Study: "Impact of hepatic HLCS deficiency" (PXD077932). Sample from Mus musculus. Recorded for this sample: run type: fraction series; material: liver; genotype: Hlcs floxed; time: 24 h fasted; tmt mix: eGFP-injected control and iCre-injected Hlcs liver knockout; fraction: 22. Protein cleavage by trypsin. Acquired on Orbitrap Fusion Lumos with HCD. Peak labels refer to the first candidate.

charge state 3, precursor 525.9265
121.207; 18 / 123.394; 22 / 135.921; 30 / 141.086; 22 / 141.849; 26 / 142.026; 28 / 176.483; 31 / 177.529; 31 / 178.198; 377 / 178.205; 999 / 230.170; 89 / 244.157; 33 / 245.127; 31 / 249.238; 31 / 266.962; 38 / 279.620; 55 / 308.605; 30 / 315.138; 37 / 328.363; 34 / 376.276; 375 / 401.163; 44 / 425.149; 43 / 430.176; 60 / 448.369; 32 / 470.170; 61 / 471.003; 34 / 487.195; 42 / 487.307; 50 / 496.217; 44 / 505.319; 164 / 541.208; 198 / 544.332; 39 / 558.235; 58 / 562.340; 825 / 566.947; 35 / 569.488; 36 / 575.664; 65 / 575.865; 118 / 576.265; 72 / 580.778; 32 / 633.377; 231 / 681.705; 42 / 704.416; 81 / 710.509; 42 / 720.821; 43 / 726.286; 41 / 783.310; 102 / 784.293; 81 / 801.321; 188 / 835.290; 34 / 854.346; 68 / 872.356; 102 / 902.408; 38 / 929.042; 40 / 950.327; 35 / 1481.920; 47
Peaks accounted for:
562.340  y(3)
376.276  y(1)
633.377  y(4)
541.208  b(5)-NH3
801.321  b(8)
505.319  y(2)
872.356  b(9)
783.310  b(8)-H2O
230.170  tag ion
784.293  b(8)-NH3
704.416  y(5)
854.346  b(9)-H2O
470.170  b(4)-NH3
430.176  internal PM[Oxidation]NA
558.235  b(5)
487.307  y(2)-H2O
487.195  b(4)
726.286  b(7)-H2O
544.332  y(3)-H2O
244.157  y(2)-H2O 2+
Possible peptides:
1. QPM[Oxidation]NAADGAAAGEK[TMT6plex] [highly likely, 95%]
Molecular formula: C61[13C]4H107N18[15N]O24S
Monoisotopic mass: 1574.7562 Da
Error: +1.0 ppm
Bonds covered: 8 of 13
Protein match: Amino acid transporter heavy chain SLC3A2 (Slc3a2, P10852)
Species: Mus musculus
Precursor neutral mass: 1574.758 Da